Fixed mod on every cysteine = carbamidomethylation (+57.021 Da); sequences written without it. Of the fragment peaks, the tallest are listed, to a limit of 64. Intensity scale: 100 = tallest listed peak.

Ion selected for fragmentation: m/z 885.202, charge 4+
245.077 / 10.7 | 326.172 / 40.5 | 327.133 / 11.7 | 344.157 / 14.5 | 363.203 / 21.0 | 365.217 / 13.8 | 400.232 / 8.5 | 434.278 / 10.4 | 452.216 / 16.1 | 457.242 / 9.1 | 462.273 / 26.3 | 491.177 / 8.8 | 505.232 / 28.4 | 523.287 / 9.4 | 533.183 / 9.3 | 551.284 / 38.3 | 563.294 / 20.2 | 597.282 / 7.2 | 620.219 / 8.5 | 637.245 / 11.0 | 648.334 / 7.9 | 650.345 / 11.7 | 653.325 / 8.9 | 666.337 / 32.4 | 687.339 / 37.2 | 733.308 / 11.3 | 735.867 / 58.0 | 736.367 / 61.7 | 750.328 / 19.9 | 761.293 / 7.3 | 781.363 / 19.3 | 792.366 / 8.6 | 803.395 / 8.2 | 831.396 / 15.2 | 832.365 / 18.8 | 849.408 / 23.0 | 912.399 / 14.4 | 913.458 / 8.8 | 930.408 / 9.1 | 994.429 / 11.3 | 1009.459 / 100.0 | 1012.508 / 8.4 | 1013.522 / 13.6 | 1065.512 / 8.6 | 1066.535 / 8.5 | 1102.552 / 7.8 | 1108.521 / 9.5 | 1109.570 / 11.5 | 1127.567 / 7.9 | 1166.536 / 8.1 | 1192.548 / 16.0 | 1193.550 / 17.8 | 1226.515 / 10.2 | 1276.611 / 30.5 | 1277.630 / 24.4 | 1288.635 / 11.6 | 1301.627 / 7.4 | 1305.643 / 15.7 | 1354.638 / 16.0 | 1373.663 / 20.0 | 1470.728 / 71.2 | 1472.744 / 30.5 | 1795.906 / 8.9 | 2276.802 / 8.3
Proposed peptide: QTYDELVSQQIIVPQPEVPPPAVPMDYAWAR
Probability: 90%
Formula: C162H245N39O48S
Calculated monoisotopic mass: 3536.7650 Da
Share of listed intensity explained: 74%
Bond coverage: 14 of 30
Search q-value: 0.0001
Ion assignments:
DE internal: 245.077
PEV internal: 326.172
SQQ internal: 344.157
PPPA internal: 363.203
PPAV internal: 365.217
PQPE internal: 452.216
SQQI internal: 457.242
PPPAV internal: 462.273
b4-17: 491.177
y8^2: 505.232
PQPEV internal: 551.284
b5-17: 620.219
b5: 637.245
PQPEVP internal: 648.334
y5: 666.337
y12^2: 687.339
b6-17: 733.308
y13^2: 735.867
y13^2 iso1: 736.367
b6: 750.328
y6: 781.363
b7-18: 831.396
b7-17: 832.365
b7: 849.408
y7: 912.399
y8: 1009.459
y9: 1108.521
b10: 1192.548
b10 iso1: 1193.550
y11: 1276.611
a11: 1277.630
b11: 1305.643
y12: 1373.663
y13: 1470.728
y16: 1795.906

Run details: The digesting enzyme was trypsin. Fragment ions were generated by HCD.